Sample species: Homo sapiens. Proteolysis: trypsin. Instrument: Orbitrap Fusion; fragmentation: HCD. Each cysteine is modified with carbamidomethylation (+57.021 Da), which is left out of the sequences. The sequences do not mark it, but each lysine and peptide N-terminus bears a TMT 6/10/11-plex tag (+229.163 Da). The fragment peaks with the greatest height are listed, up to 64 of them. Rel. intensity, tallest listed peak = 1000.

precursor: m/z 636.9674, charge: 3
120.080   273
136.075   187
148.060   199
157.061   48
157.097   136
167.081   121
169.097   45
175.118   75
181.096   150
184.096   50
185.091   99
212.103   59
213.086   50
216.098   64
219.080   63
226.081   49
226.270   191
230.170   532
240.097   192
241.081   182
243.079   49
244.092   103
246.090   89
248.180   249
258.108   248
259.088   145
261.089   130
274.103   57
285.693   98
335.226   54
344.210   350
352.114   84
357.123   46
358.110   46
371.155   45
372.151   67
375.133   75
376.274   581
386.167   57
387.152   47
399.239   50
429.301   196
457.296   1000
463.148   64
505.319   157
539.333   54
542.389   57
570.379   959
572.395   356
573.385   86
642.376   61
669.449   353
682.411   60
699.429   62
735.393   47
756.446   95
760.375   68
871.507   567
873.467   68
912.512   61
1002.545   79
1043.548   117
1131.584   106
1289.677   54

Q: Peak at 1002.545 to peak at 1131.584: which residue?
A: A difference of 129.039 is observed; it matches glutamate (E), residue mass 129.043.

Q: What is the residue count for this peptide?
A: Peptide length = 14 residues.

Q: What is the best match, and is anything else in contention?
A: NILVSDMEMNEQQE [confident, 99%]

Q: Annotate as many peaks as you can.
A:
148.060 y1
216.098 internal NE-CO
226.081 internal NE-H2O
230.170 cleaved tag
243.079 internal ME-H2O
244.092 internal NE
246.090 internal MN
258.108 y2-H2O
259.088 y2-NH3
261.089 internal ME
344.210 b1
357.123 internal EMN-H2O
372.151 internal NEQ
375.133 internal EMN
386.167 y3-H2O
387.152 y3-NH3
429.301 a2
457.296 b2
463.148 internal SDME
542.389 a3
570.379 b3
669.449 b4
871.507 b6
1002.545 b7
1131.584 b8